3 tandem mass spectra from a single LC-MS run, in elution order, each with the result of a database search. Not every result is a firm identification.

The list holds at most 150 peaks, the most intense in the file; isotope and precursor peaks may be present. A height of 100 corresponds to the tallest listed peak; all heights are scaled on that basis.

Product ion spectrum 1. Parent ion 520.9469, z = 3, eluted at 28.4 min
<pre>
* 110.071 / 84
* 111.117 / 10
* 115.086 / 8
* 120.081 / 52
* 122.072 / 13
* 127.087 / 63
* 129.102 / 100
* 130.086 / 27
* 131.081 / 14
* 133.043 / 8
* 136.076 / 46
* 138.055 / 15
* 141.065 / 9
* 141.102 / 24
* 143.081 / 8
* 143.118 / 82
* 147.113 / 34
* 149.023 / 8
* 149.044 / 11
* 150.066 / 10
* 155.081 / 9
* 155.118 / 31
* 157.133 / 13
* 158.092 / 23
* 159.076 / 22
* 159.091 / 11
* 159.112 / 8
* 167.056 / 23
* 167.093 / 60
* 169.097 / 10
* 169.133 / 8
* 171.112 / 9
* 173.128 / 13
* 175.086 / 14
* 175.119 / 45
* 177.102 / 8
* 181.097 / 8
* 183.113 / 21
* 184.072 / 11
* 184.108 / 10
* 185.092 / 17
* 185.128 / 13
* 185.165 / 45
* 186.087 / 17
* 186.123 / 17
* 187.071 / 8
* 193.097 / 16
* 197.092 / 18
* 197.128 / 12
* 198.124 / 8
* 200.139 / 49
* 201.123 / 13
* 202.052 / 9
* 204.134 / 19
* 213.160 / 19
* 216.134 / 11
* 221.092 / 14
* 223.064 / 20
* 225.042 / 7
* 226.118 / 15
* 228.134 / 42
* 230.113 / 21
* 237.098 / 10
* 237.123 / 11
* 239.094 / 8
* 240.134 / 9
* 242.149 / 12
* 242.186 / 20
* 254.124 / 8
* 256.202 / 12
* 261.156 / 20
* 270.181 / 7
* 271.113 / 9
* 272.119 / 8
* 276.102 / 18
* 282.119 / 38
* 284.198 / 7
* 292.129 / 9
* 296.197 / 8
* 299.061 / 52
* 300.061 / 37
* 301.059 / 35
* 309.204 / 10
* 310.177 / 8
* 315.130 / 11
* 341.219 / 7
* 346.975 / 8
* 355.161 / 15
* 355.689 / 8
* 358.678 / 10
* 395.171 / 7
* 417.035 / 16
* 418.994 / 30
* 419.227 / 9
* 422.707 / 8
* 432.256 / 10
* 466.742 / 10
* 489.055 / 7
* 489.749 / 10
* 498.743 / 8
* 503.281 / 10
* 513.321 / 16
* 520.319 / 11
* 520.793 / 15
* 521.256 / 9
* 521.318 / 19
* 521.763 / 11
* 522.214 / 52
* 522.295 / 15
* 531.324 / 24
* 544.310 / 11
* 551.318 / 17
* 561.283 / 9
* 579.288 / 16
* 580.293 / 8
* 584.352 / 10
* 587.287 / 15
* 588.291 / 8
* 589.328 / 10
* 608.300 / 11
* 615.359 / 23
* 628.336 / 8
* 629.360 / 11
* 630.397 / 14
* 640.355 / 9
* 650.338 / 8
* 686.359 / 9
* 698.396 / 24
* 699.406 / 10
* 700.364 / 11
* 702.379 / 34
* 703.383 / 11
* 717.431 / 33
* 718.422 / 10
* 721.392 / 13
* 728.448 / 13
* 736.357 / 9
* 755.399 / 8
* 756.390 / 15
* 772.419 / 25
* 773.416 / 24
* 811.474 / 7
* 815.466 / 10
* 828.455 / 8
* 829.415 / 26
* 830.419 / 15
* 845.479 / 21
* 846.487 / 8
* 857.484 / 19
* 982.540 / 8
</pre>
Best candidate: (+57.02)-HSPSIHQSVVAVSR
Conf.: 0.50
Next best: H(+57.02)SPSIHQSVVAVSR, 0.20
The peaks do not settle the modification site.
Peak assignments for the leading candidate:
* 110.07 = imm H
* 158.09 = y1-NH3
* 167.09 = a1
* 175.12 = y1
* 254.12 = a2
* 282.12 = b2
* 358.68 = b6 2+
* 422.71 = b7 2+
* 432.26 = y4
* 513.32 = y5-H2O
* 531.32 = y5
* 561.28 = b5-H2O
* 579.29 = b5
* 580.29 = b5 isotope
* 630.40 = y6
* 640.36 = y12 2+
* 650.34 = b12 2+
* 717.43 = y7
* 828.46 = y8-NH3
* 845.48 = y8
* 846.49 = y8 isotope
* 982.54 = y9

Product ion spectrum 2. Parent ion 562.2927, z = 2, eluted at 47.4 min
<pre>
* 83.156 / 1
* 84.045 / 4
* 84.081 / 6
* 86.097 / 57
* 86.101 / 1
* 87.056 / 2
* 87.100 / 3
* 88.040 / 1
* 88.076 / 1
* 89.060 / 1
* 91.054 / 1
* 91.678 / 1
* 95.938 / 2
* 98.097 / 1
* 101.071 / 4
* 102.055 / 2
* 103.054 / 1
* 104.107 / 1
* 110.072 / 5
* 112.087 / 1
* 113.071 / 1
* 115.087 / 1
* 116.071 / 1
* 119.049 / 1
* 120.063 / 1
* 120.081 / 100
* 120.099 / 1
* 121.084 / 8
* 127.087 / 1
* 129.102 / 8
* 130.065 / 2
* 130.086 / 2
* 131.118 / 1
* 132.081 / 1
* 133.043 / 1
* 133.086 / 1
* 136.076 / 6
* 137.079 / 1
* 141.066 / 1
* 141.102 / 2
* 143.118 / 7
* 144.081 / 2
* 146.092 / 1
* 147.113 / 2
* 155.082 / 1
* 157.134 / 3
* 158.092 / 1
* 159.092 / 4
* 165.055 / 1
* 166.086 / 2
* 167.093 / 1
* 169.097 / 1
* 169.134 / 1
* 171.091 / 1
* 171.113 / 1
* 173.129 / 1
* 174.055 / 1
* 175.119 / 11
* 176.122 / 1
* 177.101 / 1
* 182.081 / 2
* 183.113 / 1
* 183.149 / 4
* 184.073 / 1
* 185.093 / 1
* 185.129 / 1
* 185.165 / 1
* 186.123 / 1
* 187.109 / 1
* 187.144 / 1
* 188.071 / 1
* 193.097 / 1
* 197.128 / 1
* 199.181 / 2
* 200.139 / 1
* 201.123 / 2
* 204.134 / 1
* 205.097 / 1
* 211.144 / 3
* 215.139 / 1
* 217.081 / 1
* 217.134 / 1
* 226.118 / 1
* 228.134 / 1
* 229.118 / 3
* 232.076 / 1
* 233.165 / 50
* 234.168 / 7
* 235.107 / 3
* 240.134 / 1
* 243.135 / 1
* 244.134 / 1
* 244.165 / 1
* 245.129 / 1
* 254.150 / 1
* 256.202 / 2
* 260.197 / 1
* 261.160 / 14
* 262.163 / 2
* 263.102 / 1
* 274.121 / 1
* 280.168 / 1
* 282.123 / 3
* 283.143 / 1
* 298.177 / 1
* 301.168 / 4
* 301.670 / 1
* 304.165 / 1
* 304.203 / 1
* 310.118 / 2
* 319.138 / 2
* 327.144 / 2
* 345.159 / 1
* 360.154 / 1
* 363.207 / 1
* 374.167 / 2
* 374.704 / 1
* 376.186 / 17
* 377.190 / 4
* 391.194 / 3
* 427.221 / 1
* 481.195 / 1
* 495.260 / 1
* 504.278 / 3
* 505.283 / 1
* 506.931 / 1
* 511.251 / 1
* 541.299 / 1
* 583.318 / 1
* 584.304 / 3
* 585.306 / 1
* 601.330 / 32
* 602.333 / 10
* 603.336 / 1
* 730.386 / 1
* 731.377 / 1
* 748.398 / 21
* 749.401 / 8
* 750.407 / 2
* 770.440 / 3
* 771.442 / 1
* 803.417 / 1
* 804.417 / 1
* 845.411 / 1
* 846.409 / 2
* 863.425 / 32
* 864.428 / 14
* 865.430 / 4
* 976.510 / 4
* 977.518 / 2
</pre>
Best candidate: FLDFPLSER
Conf.: 0.99
Peak assignments:
* 84.05 = imm E-H2O
* 86.10 = imm L/I
* 87.10 = imm L/I isotope
* 88.04 = imm D
* 102.06 = imm E
* 112.09 = imm R-NH3
* 120.08 = imm F
* 121.08 = imm F isotope
* 158.09 = y1-NH3
* 173.13 = internal LS-CO
* 175.12 = y1
* 176.12 = y1 isotope
* 183.11 = internal LS-H2O
* 183.15 = internal PL-CO
* 201.12 = internal LS
* 211.14 = internal PL
* 217.08 = internal SE
* 217.13 = internal FP-CO
* 229.12 = internal LD
* 233.17 = a2
* 234.17 = a2 isotope
* 235.11 = internal DF-CO
* 245.13 = internal FP
* 261.16 = b2
* 262.16 = b2 isotope
* 263.10 = internal DF
* 280.17 = internal PLS-H2O
* 298.18 = internal PLS
* 301.17 = y5 2+
* 301.67 = y5 2+ isotope
* 304.17 = y2
* 360.15 = internal DFP
* 374.17 = y3-NH3
* 374.70 = y6 2+
* 376.19 = b3
* 377.19 = b3 isotope
* 391.19 = y3
* 427.22 = internal PLSE
* 504.28 = y4
* 505.28 = y4 isotope
* 583.32 = y5-H2O
* 584.30 = y5-NH3
* 585.31 = y5-NH3 isotope
* 601.33 = y5
* 602.33 = y5 isotope
* 603.34 = y5 2nd isotope
* 730.39 = y6-H2O
* 731.38 = y6-NH3
* 748.40 = y6
* 749.40 = y6 isotope
* 750.41 = y6 2nd isotope
* 845.41 = y7-H2O
* 863.43 = y7
* 864.43 = y7 isotope
* 865.43 = y7 2nd isotope
* 976.51 = y8
* 977.52 = y8 isotope

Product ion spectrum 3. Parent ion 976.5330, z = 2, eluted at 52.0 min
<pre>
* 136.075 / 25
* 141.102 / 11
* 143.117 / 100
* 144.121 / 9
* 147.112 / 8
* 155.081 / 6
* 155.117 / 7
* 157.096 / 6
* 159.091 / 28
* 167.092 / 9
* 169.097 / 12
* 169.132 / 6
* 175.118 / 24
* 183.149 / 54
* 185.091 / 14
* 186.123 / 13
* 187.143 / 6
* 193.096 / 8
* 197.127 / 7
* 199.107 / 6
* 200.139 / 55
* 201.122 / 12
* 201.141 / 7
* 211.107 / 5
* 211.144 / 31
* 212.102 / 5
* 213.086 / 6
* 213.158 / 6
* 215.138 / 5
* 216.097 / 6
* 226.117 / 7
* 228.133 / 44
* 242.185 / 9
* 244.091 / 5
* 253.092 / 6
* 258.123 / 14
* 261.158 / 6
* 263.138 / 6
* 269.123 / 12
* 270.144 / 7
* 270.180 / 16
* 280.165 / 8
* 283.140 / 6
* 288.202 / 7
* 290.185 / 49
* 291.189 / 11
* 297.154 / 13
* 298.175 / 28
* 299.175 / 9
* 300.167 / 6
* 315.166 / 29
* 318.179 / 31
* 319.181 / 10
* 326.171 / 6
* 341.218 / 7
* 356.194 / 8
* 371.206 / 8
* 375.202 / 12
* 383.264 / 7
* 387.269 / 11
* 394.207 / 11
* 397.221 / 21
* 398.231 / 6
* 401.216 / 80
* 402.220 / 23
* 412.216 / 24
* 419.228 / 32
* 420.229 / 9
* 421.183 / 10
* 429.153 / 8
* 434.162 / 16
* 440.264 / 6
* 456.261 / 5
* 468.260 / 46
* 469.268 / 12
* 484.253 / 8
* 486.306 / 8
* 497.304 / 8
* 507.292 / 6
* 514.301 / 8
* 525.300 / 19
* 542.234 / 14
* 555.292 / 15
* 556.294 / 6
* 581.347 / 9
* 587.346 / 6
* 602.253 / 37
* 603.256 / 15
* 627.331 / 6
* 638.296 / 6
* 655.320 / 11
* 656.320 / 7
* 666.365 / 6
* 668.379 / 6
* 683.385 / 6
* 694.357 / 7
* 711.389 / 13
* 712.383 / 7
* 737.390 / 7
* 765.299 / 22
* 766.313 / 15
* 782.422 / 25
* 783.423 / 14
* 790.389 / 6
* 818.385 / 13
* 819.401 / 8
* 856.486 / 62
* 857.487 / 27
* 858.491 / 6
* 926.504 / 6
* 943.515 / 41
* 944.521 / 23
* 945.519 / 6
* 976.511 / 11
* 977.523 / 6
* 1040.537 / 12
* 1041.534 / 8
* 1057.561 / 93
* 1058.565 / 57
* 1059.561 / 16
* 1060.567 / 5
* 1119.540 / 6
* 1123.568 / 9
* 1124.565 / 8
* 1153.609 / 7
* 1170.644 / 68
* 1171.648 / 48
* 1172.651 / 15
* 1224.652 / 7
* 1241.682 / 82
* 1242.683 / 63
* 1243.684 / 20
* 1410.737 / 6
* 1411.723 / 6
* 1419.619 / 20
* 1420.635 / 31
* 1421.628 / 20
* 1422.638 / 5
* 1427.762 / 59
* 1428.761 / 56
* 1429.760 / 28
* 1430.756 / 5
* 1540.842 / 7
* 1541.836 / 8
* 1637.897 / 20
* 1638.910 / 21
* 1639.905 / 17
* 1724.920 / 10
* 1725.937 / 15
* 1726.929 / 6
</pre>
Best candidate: (+57.02)-GLSPIWAINSPATAEVIR
Conf.: 0.70
Peak assignments:
* 141.10 = internal PA-CO
* 157.10 = internal SP-CO
* 159.09 = imm W
* 169.10 = internal PA
* 175.12 = y1
* 183.15 = internal PI-CO
* 185.09 = internal SP
* 200.14 = a2
* 201.12 = internal LS
* 201.14 = a2 isotope
* 211.14 = internal PI
* 213.16 = internal VI
* 228.13 = b2
* 258.12 = internal WA
* 270.14 = internal PAT
* 280.17 = internal LSP-H2O
* 288.20 = y2
* 297.15 = b3-H2O
* 298.18 = internal LSP
* 300.17 = internal IW
* 315.17 = b3
* 371.21 = internal IWA
* 387.27 = y3
* 394.21 = b4-H2O
* 397.22 = internal PIW
* 412.22 = b4
* 468.26 = internal PIWA
* 469.27 = internal PIWA isotope
* 484.25 = internal SPIW
* 497.30 = a5
* 507.29 = b5-H2O
* 525.30 = b5
* 581.35 = internal PIWAI
* 587.35 = y5
* 782.42 = b7
* 783.42 = b7 isotope
* 856.49 = y8
* 857.49 = y8 isotope
* 858.49 = y8 2nd isotope
* 943.52 = y9
* 944.52 = y9 isotope
* 945.52 = y9 2nd isotope
* 1040.54 = y10-NH3
* 1041.53 = y10-NH3 isotope
* 1057.56 = y10
* 1058.57 = y10 isotope
* 1059.56 = y10 2nd isotope
* 1060.57 = y10 3rd isotope
* 1153.61 = y11-NH3
* 1170.64 = y11
* 1171.65 = y11 isotope
* 1172.65 = y11 2nd isotope
* 1224.65 = y12-NH3
* 1241.68 = y12
* 1242.68 = y12 isotope
* 1243.68 = y12 2nd isotope
* 1410.74 = y13-NH3
* 1427.76 = y13
* 1428.76 = y13 isotope
* 1429.76 = y13 2nd isotope
* 1430.76 = y13 3rd isotope
* 1540.84 = y14
* 1541.84 = y14 isotope
* 1637.90 = y15
* 1638.91 = y15 isotope
* 1639.91 = y15 2nd isotope
* 1724.92 = y16
* 1725.94 = y16 isotope
* 1726.93 = y16 2nd isotope

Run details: The sample: material: liver. The peptides result from digestion with trypsin. Which fragmentation method? HCD.